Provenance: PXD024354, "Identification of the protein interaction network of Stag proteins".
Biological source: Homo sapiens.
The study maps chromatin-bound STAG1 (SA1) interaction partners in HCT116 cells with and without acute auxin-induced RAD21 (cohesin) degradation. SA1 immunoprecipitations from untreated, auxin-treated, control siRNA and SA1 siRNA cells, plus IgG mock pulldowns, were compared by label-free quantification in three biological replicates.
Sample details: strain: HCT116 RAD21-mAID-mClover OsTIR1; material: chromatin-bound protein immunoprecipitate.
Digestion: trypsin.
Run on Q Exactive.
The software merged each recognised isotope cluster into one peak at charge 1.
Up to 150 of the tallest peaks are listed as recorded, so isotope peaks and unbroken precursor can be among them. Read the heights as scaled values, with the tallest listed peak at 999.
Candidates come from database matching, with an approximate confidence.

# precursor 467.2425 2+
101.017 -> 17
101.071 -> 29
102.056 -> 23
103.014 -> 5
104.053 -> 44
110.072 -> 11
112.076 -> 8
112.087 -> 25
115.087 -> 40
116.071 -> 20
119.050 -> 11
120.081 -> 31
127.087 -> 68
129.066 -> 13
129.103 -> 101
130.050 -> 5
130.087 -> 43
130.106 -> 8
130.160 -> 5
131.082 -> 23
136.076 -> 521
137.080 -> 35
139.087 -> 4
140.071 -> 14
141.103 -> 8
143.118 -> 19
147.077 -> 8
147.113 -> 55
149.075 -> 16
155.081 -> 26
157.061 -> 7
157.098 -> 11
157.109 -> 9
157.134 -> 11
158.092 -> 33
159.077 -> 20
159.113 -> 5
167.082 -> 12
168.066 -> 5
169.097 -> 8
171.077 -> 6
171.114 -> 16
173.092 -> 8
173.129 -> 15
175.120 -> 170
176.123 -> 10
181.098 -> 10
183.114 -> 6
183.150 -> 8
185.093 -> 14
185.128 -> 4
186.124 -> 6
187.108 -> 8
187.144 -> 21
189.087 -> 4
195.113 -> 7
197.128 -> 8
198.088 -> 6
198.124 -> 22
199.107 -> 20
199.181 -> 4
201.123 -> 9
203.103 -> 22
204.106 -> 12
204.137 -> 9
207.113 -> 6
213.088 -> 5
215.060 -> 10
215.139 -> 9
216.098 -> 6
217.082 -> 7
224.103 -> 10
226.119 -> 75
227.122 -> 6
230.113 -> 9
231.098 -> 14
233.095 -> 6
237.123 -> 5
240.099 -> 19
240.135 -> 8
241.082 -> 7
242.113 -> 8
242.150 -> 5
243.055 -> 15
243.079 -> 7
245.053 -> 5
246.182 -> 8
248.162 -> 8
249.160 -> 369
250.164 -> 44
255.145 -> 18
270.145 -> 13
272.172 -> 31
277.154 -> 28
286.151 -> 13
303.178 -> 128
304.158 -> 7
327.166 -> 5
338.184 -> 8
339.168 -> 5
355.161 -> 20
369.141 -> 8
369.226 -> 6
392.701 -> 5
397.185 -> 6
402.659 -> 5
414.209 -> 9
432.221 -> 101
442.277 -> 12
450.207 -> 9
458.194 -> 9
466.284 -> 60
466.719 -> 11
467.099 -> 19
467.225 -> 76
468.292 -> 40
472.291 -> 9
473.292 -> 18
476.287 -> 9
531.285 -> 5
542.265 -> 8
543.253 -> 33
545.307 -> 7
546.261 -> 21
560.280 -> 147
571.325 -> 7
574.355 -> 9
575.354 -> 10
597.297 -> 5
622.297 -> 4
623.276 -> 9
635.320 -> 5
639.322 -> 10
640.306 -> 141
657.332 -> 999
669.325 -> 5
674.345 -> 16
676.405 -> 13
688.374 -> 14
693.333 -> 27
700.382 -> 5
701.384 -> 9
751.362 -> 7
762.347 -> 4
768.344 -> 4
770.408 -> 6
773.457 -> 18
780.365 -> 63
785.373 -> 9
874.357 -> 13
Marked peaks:
y1: 175.120
y2: 303.178
y3: 432.221
y4: 560.280
y5: 657.332
b2: 277.154
y1-H2O: 157.109
y1-NH3: 158.092
y2-NH3: 286.151
y3-H2O: 414.209
y4-H2O: 542.265
y4-NH3: 543.253
y5-H2O: 639.322
y5-NH3: 640.306
a2: 249.160
int PQ-CO: 198.124
int PQ: 226.119
int PQE: 355.161
imm. Q: 101.071
imm. E: 102.056
imm. R-NH3: 112.087
imm. Y: 136.076
imm. Y isotope: 137.080
y1 isotope: 176.123
int PQ isotope: 227.122
a2 isotope: 250.164
Best hit: YLPQEQR 99%
Mods: none | Chemical formula: C41H64N12O13 | Monoisotopic mass: 932.4716 Da | Error: -1.2 ppm | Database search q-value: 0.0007 | Protein's organism: Homo sapiens | Neutral mass: 932.470 Da | Order not shown by the fragments: Y1-L2